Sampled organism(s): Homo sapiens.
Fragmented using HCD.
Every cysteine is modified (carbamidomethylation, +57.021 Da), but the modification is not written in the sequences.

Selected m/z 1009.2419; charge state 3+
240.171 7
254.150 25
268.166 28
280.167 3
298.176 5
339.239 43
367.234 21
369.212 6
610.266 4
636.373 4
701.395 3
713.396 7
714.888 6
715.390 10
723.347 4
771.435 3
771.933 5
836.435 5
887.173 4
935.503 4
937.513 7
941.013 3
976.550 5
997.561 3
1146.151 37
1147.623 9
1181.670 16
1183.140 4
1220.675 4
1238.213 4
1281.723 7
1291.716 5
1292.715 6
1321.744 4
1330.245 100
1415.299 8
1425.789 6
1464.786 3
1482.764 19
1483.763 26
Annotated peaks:
ion	m/z
y12	1425.789
y12^2	713.396
y17^2	941.013
y18^2 +L	997.561
y21^2 +PSL	1146.151
y22^2 +A	1181.670
y23^2 +L	1238.213
y24^2 +S	1281.723
y25^2 +P	1330.245
y27^2 +GL	1415.299
b3 +VPG	254.150
b4 +L	367.234
y25-NH3^2	1321.744
a4	339.239
internal-PGL	268.166
internal-LPS-H2O	280.167
internal-LPS	298.176
internal-PSLA	369.212
Sequence: VPGLPSLAPSLLAAALEGPYPVEEIRLPR
Conf.: 90%
Modified residues: none | Matched intensity: 69% | Cleavages seen: 10 of 28 | Source protein: Protein scribble homolog (SCRIB, Q14160) | Location: 981-1009